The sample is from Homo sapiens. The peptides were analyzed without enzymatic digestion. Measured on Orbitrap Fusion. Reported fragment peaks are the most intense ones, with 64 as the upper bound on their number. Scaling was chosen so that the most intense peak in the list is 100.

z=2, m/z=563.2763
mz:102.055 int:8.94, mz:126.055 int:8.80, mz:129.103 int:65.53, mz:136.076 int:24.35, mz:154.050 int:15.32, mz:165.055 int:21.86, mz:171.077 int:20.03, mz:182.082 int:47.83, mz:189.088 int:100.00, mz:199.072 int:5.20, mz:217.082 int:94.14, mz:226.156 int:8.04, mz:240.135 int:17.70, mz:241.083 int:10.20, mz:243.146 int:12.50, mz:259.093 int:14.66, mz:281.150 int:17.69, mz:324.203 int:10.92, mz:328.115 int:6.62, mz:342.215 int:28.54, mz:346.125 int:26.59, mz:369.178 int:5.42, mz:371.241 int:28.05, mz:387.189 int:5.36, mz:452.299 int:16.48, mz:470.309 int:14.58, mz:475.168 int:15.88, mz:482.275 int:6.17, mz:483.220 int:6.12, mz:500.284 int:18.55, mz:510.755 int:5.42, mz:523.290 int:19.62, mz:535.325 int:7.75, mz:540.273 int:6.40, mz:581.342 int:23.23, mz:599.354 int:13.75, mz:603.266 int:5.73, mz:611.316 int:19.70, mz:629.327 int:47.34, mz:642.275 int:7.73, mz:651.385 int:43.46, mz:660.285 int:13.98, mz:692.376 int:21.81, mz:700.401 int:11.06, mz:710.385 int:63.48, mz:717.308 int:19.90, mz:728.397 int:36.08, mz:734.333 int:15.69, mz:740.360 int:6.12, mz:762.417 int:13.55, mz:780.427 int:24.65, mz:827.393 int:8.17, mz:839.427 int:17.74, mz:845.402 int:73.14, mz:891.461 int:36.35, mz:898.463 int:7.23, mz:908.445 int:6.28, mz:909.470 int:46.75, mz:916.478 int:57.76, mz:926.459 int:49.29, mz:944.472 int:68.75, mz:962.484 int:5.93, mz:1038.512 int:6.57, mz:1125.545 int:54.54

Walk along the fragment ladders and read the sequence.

The precursor's neutral mass is 1124.538 Da, given m/z 563.2763 and charge 2+.

y ladder, read from the C-terminal end, beginning with water plus a proton (19.018):
y1 182.082: +163.064 = Y
y2 281.150: +99.068 = V
y? 523.290: +242.140 = a gap (could be E + L/I, or K + N, in either order)
y? 651.385: +128.095 = K
y? 780.427: +129.042 = E
y? 909.470: +129.043 = E
y? 1038.512: +129.042 = E
Last y -> MH+ (whole peptide): 87.03 = S

b series, N-terminal residue first, counted from a proton (1.007):
b2 217.082: +216.075 = a gap (could be C + L/I, or D + T, or E + S, in either order)
b3 346.125: +129.043 = E
b4 475.168: +129.043 = E
b5 603.266: +128.098 = K
b6 660.285: +57.019 = G
b7 717.308: +57.023 = G
b8 845.402: +128.094 = K
b9 944.472: +99.070 = V
Subtracting water and the last b ion from MH+: 163.06 = Y

Result: SEEEKGGKVY, 1124.535 Da (calculated).

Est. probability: 99%
Peak labels:
182.082: y1
281.150: y2
523.290: y5
651.385: y6
780.427: y7
909.470: y8
1038.512: y9
217.082: b2
346.125: b3
475.168: b4
603.266: b5
660.285: b6
717.308: b7
845.402: b8
944.472: b9
762.417: y7-H2O
891.461: y8-H2O
510.755: y9-H2O++
199.072: b2-H2O
328.115: b3-H2O
642.275: b6-H2O
827.393: b8-H2O
926.459: b9-H2O
189.088: a2
916.478: a9
1125.545: precursor
241.083: int EE-H2O
243.146: int KGG
259.093: int EE
342.215: int GGKV
369.178: int EEK-H2O
371.241: int KGGK
387.189: int EEK
102.055: imm(E)
136.076: imm(Y)